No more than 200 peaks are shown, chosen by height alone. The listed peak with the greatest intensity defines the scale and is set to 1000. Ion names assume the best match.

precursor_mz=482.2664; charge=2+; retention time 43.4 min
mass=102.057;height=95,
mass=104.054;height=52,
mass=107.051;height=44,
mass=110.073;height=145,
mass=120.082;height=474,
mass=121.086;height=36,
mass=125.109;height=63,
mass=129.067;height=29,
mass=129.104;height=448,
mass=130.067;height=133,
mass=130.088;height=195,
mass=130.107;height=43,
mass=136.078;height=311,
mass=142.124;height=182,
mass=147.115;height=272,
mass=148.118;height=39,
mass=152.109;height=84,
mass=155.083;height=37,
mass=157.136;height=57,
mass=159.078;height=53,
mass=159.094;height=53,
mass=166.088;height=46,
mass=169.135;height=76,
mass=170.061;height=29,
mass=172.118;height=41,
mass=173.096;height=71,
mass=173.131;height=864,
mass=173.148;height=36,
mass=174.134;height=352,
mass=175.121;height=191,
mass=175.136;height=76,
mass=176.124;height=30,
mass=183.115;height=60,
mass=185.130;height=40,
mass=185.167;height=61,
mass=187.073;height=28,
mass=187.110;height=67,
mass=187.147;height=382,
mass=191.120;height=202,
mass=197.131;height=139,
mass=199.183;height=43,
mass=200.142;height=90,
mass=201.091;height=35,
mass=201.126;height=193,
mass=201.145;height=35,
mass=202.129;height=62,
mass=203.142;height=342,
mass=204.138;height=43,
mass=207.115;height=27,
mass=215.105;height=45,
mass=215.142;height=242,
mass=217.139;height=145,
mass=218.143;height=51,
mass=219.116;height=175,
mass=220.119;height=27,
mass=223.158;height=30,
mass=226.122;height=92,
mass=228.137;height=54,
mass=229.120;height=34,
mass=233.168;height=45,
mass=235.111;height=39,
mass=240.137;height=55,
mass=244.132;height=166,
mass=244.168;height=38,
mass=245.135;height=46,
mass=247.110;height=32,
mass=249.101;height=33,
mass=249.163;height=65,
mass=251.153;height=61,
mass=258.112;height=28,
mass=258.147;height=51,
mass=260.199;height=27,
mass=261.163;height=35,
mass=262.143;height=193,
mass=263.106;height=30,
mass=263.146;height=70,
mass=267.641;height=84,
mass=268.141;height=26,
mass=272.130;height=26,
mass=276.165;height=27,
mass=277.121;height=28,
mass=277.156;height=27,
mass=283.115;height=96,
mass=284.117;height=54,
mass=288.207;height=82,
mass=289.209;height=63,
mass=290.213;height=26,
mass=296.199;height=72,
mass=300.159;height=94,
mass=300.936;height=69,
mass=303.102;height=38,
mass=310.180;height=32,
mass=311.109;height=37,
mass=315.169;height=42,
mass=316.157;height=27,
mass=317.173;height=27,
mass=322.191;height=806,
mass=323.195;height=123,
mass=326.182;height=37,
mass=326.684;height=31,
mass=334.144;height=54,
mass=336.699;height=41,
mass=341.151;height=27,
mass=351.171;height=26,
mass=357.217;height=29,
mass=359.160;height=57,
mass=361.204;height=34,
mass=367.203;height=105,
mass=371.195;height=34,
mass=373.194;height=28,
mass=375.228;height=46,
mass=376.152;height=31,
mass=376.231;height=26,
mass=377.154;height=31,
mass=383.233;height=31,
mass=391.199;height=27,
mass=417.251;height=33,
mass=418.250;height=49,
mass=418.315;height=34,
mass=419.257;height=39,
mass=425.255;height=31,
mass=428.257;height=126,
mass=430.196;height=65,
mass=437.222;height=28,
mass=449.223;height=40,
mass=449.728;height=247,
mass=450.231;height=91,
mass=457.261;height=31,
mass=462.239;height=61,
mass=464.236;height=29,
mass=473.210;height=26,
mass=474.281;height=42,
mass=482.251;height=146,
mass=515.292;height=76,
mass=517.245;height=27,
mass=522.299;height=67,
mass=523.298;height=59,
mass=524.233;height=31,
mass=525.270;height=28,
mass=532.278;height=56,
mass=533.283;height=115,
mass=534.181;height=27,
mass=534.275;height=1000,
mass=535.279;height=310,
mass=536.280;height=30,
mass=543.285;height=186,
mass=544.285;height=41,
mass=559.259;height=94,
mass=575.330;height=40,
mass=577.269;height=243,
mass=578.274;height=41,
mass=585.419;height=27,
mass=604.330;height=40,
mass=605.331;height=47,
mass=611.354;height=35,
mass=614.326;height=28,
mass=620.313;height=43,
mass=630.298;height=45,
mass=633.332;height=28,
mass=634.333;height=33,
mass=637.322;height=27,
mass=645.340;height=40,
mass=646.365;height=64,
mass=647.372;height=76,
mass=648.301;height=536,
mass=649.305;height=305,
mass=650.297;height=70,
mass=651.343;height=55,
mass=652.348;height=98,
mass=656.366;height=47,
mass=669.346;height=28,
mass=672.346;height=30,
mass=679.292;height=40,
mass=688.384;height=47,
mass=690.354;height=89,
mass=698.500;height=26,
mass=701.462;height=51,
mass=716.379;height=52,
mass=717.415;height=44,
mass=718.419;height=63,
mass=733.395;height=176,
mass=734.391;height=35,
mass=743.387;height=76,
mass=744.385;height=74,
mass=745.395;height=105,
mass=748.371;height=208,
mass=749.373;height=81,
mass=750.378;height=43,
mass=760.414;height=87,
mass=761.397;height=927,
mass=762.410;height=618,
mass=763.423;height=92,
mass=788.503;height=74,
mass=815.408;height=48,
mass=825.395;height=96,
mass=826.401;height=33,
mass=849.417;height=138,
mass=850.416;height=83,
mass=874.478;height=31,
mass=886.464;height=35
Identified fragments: 203.14 y2 +IA | 219.12 b2 +AF | 334.14 b3 +D | 462.24 b4 +K | 577.27 b5 +D | 648.30 b6 +A | 761.40 b7 +I | 874.48 b8 +I | 185.13 y2-H2O | 559.26 b5-H2O | 630.30 b6-H2O | 743.39 b7-H2O | 191.12 a2 | 620.31 a6 | 733.40 a7 | 300.16 int DAI | 315.17 int KDA | 359.16 int DKD | 428.26 int KDAI | 430.20 int DKDA | 120.08 imm. F | 121.09 imm. F M+1 | 220.12 b2 M+1 | 578.27 b5 M+1 | 649.31 b6 M+1 | 744.39 b7-H2O M+1
Hits:
  AFDKDAIIA (prob. 98%)
Modified residues: none
Matched intensity: 22%
Bonds covered: 7 of 8
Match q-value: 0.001
Precursor neutral mass: 962.518 Da
Cleavage: one end was not made by the enzyme
Stretches of unproven order: A1-F2

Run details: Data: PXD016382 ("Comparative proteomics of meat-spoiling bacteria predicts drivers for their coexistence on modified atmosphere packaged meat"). Experimental condition: material: bacterial cells; medium: meat simulation medium; time: exponential growth phase. The digestion used trypsin. Data were collected with HCD fragmentation on Q Exactive HF-X.